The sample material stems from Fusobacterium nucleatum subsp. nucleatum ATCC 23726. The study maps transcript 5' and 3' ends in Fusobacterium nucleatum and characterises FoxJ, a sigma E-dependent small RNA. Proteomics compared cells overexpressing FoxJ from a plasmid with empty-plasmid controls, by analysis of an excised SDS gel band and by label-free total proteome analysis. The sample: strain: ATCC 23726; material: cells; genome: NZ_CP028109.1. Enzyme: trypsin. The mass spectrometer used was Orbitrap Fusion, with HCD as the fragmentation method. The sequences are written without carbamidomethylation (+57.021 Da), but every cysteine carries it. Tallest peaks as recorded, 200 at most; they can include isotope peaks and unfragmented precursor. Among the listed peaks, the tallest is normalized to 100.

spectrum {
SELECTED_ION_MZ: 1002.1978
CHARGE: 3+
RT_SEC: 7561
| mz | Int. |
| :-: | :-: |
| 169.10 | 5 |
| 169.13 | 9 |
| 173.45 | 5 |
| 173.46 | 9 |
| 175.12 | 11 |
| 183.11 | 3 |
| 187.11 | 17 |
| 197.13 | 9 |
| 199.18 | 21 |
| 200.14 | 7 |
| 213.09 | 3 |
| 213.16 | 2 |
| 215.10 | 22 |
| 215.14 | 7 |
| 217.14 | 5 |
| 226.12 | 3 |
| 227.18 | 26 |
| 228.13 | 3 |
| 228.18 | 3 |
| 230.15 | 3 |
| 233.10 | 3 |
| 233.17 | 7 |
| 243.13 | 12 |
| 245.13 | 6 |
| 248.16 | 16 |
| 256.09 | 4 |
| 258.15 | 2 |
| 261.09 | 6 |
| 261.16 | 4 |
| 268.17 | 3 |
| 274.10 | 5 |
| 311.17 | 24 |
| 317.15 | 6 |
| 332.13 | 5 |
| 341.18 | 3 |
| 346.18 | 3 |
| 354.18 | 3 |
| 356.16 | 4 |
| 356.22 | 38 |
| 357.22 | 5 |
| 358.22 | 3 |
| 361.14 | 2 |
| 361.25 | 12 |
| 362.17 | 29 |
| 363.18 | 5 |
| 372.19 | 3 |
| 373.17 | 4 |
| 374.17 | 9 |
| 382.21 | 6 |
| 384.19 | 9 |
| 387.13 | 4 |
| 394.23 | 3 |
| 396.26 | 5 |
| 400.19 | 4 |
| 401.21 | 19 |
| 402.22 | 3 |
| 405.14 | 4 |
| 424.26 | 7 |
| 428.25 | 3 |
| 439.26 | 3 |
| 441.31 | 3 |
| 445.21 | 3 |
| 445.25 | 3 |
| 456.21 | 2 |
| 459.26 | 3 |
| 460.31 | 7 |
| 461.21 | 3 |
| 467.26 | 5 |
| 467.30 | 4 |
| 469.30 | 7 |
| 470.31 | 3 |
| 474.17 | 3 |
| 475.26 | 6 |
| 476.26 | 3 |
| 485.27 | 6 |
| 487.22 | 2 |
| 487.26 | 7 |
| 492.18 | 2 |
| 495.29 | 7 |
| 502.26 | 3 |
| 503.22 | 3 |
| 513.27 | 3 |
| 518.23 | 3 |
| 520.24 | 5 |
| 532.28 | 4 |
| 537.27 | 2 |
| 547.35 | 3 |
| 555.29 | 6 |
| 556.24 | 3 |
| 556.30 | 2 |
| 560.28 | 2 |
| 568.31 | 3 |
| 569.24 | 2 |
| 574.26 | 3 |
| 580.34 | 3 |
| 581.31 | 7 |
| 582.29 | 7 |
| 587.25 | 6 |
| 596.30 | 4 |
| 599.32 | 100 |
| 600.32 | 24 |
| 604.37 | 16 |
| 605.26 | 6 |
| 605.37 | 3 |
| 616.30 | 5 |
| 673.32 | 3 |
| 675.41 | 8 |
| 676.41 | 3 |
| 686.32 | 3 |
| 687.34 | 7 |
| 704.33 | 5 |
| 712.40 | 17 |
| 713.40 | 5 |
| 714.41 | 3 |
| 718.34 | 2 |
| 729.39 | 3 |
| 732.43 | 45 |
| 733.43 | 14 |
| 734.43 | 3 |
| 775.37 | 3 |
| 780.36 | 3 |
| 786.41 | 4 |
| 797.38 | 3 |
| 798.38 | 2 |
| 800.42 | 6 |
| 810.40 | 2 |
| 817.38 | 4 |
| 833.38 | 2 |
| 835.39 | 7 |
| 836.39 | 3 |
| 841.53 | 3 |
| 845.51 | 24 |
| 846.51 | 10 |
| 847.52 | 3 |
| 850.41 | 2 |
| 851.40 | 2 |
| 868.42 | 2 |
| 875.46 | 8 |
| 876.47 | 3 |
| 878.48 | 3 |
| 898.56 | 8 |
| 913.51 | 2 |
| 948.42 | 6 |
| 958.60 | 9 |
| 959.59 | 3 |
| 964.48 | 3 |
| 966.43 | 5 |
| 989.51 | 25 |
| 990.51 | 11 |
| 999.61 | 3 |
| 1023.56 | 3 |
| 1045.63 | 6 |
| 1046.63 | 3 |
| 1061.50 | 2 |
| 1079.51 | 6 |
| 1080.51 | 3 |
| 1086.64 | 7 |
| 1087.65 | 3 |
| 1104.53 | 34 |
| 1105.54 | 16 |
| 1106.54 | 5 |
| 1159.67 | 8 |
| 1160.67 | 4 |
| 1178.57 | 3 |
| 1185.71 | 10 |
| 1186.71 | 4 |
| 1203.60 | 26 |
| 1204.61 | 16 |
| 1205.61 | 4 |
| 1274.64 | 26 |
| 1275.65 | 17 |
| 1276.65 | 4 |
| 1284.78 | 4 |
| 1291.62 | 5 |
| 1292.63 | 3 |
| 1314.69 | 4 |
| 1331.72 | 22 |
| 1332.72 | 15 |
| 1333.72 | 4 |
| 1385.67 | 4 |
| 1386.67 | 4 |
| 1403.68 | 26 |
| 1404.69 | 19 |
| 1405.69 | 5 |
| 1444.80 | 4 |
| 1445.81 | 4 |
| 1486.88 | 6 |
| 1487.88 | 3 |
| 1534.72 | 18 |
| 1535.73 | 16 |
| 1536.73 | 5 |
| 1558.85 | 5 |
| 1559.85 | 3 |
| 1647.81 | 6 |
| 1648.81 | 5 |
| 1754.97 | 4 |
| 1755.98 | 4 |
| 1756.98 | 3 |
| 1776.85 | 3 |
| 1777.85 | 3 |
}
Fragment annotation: 248.16 y2, 361.25 y3, 460.31 y4, 547.35 y5, 604.37 y6, 675.41 y7, 732.43 y8, 845.51 y9, 958.60 y10, 1045.63 y11, 1159.67 y12, 580.34 y12^2, 1331.72 y14, 1444.80 y15, 1558.85 y16, 1754.97 y18, 913.51 y19^2, 215.10 b2, 362.17 b3, 475.26 b4, 532.28 b5, 835.39 b8, 966.43 b9, 1079.51 b10, 230.15 y2-H2O, 1314.69 y14-NH3, 817.38 b8-H2O, 948.42 b9-H2O, 1061.50 b10-H2O, 187.11 a2, 258.15 int. IGS, 268.17 int. VAP, 311.17 int. PVN, 346.18 int. TML, 361.14 int. GSDT, 373.17 int. IGSD, 382.21 int. APVN, 400.19 int. NIGD, 424.26 int. PVNI, 428.25 int. NSLI, 445.25 int. TMLV, 461.21 int. DTML, 596.30 int. PVNIGD, 363.18 b3 M+1, 476.26 b4 M+1, 605.37 y6 M+1, 676.41 y7 M+1, 733.43 y8 M+1, 734.43 y8 M+2, 836.39 b8 M+1, 846.51 y9 M+1, 847.52 y9 M+2, 959.59 y10 M+1, 1046.63 y11 M+1, 1080.51 b10 M+1, 1160.67 y12 M+1, 1332.72 y14 M+1, 1333.72 y14 M+2, 1445.81 y15 M+1, 1559.85 y16 M+1, 1755.98 y18 M+1, 1756.98 y18 M+2
Matches:
1. DVFIGSDTMLVAPVNIGDNSLIGAGSVITK at M+1 - 90%
Formula: C132H219N33O44S
Theoretical neutral mass: 3002.5634 Da
Share of listed intensity explained: 32%
Order not fixed by the main ion series: D1-V2, S6-T8, P13-V14, G17-D18, T29-K30
Probably mixed in: ILELMEAVDNYIPTPER [z=2] - 175.12 y1, 227.18 b2, 356.22 b3, 401.21 y3, 469.30 b4, 502.26 y4, 599.32 y5, 712.40 y6, 729.39 b6, 800.42 b7, 875.46 y7, 989.51 y8, 1104.53 y9, 1203.60 y10, 1274.64 y11, 1291.62 b11, 1403.68 y12, 1534.72 y13, 1647.81 y14, 1776.85 y15